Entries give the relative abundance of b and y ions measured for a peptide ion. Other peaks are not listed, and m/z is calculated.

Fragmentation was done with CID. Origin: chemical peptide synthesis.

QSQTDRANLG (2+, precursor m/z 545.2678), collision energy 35
• 189.123|9% <y2>
• 216.098|4% <b2>
• 303.166|4% <y3>
• 344.156|4% <b3>
• 358.670|1% <b6++>
• 374.203|1% <y4>
• 437.723|6% <y8++>
• 445.204|11% <b4>
• 451.210|24% <b8++>
• 481.239|5% <y9++>
• 507.752|100% <b9++>
• 530.305|16% <y5>
• 560.231|3% <b5>
• 645.331|6% <y6>
• 716.332|4% <b6>
• 746.379|9% <y7>
• 787.369|6% <b7>
• 874.438|8% <y8>
• 901.412|6% <b8>
• 961.470|3% <y9>

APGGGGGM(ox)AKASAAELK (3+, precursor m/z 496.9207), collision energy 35
• 169.097|6% <b2>
• 260.197|21% <y2>
• 400.690|3% <b10++>
• 444.761|3% <y9++>
• 479.724|6% <b12++>
• 575.300|6% <y12++>
• 601.240|6% <b8>
• 603.811|18% <y13++>
• 615.283|24% <b15++>
• 618.346|3% <y6>
• 632.322|21% <y14++>
• 660.832|100% <y15++>
• 671.825|3% <b16++>
• 672.277|6% <b9>
• 689.383|6% <y7>
• 709.359|12% <y16++>

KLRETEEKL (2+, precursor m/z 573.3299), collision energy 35
• 260.197|6% <y2>
• 389.239|7% <y3>
• 398.287|2% <b3>
• 443.735|5% <b7++>
• 507.783|100% <b8++>
• 509.282|4% <y8++>
• 527.330|2% <b4>
• 619.330|1% <y5>
• 748.372|1% <y6>
• 757.420|22% <b6>
• 886.463|25% <b7>
• 904.473|2% <y7>

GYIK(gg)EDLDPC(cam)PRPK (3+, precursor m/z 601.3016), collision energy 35
• 221.092|6% <b2>
• 244.166|6% <y2>
• 329.179|13% <y5++>
• 334.176|4% <b3>
• 353.182|4% <b5++>
• 377.705|100% <y6++>
• 400.267|1% <y3>
• 410.695|2% <b6++>
• 435.219|4% <y7++>
• 491.761|17% <y8++>
• 497.319|36% <y4>
• 524.751|3% <b8++>
• 549.274|9% <y9++>
• 573.277|8% <b9++>
• 576.314|13% <b4>
• 613.795|9% <y10++>
• 653.293|2% <b10++>
• 657.350|6% <y5>
• 701.819|1% <b11++>
• 705.357|5% <b5>
• 734.864|52% <y11++>
• 754.403|27% <y6>
• 779.870|5% <b12++>
• 791.406|76% <y12++>
• 820.384|6% <b6>
• 828.396|15% <b13++>
• 869.430|3% <y7>
• 872.938|4% <y13++>
• 933.468|3% <b7>
• 1048.495|27% <b8>

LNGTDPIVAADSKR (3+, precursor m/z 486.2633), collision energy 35
• 228.134|17% <b2>
• 285.156|2% <b3>
• 324.177|4% <y6++>
• 373.711|4% <y7++>
• 430.253|4% <y8++>
• 478.780|28% <y9++>
• 536.293|63% <y10++>
• 586.817|13% <y11++>
• 598.283|2% <b6>
• 615.328|100% <y12++>
• 647.347|6% <y6>
• 672.349|50% <y13++>
• 711.367|4% <b7>